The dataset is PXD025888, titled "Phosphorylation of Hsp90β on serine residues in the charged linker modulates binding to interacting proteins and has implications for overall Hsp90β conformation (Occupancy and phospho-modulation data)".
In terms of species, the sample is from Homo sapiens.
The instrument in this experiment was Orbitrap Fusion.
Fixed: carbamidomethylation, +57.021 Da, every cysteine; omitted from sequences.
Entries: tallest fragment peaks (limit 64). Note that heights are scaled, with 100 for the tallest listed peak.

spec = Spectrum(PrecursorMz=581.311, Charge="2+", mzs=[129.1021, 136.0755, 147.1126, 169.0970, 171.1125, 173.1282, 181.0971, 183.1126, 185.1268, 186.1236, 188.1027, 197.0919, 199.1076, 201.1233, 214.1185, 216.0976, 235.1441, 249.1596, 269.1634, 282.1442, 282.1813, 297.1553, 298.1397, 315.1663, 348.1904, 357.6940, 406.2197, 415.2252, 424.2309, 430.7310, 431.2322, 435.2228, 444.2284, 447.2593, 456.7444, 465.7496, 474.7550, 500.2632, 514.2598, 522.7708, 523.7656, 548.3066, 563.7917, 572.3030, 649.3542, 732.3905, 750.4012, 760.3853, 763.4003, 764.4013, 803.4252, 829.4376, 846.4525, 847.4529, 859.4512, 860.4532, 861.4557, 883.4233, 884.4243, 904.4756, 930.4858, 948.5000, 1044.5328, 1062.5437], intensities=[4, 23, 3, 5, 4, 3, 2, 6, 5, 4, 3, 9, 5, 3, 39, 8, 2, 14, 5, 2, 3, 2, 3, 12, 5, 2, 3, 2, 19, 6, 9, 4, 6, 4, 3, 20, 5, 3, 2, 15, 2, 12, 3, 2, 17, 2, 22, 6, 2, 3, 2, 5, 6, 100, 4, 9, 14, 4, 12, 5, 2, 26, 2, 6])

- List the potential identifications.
  VNTPTTTVYR(+10) (near certain, 99%)

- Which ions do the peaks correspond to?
  136.08 [immonium Y], 171.11 [internal-TP-CO], 173.13 [internal-TV-CO], 181.10 [internal-TP-H2O], 183.11 [internal-TV-H2O], 185.13 [y1], 186.12 [a2], 188.10 [internal-NT-CO], 197.09 [b2-NH3], 199.11 [internal-TP], 201.12 [internal-TV], 214.12 [b2], 216.10 [internal-NT], 297.16 [b3-H2O], 298.14 [b3-NH3], 315.17 [b3], 348.19 [y2], 415.23 [y7-H2O^2], 424.23 [y7^2], 447.26 [y3], 465.75 [y8-H2O^2], 474.76 [y8^2], 522.77 [y9-H2O^2], 548.31 [y4], 572.30 [parent-H2O^2], 649.35 [y5], 732.39 [y6-H2O], 750.40 [y6], 829.44 [y7-H2O], 847.45 [y7], 930.49 [y8-H2O], 948.50 [y8], 1044.53 [y9-H2O], 1062.54 [y9]

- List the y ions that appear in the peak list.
  y1, y2, y3, y4, y5, y6, y7, y8 and y9.

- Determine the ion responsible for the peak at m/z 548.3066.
  What appears at m/z 548.3066 is y4, namely the last 4 residues (TVYR), charge 1+.

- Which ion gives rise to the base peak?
  m/z 847.4529: y7, the last 7 residues (PTTTVYR), charge 1+.